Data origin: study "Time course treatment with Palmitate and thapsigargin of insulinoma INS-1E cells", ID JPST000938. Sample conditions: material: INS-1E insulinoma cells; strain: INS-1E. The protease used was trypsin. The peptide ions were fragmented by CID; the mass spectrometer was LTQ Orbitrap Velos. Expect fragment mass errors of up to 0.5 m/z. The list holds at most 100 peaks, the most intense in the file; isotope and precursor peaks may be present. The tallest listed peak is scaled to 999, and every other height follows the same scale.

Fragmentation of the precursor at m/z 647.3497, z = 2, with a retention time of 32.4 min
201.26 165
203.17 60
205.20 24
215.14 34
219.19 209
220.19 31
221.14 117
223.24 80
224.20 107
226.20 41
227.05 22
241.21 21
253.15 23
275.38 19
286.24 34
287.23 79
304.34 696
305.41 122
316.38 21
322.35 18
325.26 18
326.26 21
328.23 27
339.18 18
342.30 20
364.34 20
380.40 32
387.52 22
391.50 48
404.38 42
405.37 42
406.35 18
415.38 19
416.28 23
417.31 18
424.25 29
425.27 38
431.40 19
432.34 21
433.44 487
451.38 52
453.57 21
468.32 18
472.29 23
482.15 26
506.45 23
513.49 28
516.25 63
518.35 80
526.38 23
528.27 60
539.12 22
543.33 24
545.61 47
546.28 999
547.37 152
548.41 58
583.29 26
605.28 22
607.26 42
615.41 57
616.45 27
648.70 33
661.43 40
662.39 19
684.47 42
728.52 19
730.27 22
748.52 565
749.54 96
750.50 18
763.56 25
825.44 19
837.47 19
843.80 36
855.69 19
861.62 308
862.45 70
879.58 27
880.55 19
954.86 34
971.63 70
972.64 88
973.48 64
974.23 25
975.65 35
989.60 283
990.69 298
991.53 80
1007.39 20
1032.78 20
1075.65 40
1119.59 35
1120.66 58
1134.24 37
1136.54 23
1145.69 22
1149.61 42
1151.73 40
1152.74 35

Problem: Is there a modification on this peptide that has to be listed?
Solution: Yes. Mods: an iTRAQ 8-plex tag on the N-terminus.

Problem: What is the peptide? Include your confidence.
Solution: (+304.21)-QLSDIEER
How sure: near certain, 98%

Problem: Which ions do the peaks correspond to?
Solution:
| m/z | ion |
|---|---|
| 287.23 | y2-NH3 |
| 304.34 | y2 |
| 405.37 | a1 |
| 416.28 | y3-NH3 |
| 433.44 | b1 or y3 |
| 546.28 | y4 |
| 547.37 | y4 M+1 |
| 661.43 | y5 |
| 662.39 | y5 M+1 |
| 748.52 | y6 |
| 749.54 | y6 M+1 |
| 861.62 | y7 |
| 862.45 | y7 M+1 |
| 972.64 | b6-H2O |
| 973.48 | b6-H2O M+1 |
| 990.69 | b6 |
| 991.53 | b6 M+1 |

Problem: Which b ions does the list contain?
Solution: b6.

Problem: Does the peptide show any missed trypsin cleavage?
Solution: None.

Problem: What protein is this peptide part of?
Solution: Neurofilament medium polypeptide (Nefm, P12839, Rattus norvegicus), residues 343 to 350.

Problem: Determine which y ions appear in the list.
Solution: y2, y4, y5, y6 and y7.